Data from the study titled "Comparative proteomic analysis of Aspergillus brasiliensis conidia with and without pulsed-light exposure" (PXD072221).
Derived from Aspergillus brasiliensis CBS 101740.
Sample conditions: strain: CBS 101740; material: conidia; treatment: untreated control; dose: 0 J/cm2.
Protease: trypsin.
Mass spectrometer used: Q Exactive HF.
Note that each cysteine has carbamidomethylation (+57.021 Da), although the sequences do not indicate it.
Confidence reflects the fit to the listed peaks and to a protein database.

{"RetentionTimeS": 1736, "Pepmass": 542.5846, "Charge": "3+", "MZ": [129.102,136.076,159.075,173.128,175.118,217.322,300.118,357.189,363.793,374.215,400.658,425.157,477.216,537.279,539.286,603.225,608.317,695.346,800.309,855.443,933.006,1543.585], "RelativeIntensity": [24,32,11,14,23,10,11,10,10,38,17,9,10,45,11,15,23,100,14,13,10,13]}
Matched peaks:
m/z 175.118: y1 +R
m/z 374.215: y4 +GAA
m/z 537.279: y5 +Y
m/z 608.317: y6 +A
m/z 695.346: y7 +S
m/z 300.118: b3 +PSD
m/z 603.225: b6 +STD
m/z 357.189: y4-NH3
m/z 800.309: b8-H2O
m/z 159.075: int. SA
m/z 136.076: immonium Y
Proposed peptide: PSDSTDQSISAYGAAR (confidence 0.90)
Modifications: none | Molecular formula: C66H104N20O28 | Calculated mass: 1624.7329 Da | Intensity explained: 70% | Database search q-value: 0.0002 | From protein: Xylulose 5-phosphate/Fructose 6-phosphate phosphoketolase N-terminal domain-containing protein (ASPBRDRAFT_137379, A0A1L9U589) | Residues: 2-17 | Protein's organism: Aspergillus brasiliensis | Observed mass: 1624.732 Da | Residues the ladder does not order: P1-D3, S4-D6, Q7-I9, G13-A15